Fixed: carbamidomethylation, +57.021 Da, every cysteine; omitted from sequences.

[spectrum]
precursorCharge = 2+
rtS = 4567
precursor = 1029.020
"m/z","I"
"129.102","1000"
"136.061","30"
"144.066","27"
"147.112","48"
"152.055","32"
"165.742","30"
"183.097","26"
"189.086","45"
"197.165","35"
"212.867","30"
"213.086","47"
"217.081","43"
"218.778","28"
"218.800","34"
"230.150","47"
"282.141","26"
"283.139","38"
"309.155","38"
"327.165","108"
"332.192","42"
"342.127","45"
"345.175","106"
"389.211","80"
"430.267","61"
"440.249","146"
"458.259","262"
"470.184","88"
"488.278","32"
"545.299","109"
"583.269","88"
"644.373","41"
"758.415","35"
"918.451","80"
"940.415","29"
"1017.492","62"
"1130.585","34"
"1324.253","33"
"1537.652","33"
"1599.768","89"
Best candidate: DTKIPDEQIVCNVGVGNAK
Assignment confidence: confident
Close rivals: none
Mods: only the fixed ones
Calculated monoisotopic mass: 2056.0259 Da
Share of listed intensity explained: 83%
Bond coverage: 12 of 18
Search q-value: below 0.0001
Source protein: Universal stress protein (PMI1954, B4F0H2)
Position in protein: 79-97
Taxon: Proteus mirabilis
Precursor neutral mass: 2056.025 Da
Fragment assignments:
mz,ion
147.112,y1+
332.192,y3+
389.211,y4+
488.278,y5+
545.299,y6+
644.373,y7+
758.415,y8+
918.451,y9+
1130.585,y11+
1599.768,y15+
217.081,b2+
345.175,b3+
458.259,b4+
129.102,y1-H2O+
327.165,b3-H2O+
440.249,b4-H2O+
189.086,a2+
430.267,a4+
213.086,PD internal
230.150,TK internal
342.127,PDE internal
470.184,PDEQ internal
583.269,PDEQI internal

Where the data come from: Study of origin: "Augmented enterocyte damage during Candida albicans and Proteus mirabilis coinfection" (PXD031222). Species in the dataset: Candida albicans and Proteus mirabilis HI4320. Sample details: strain: HI4320; medium: KBM cell culture medium; treatment: none (unconditioned medium); time: 5 h. The digesting enzyme was trypsin. Measurements were performed with Q Exactive HF as the instrument.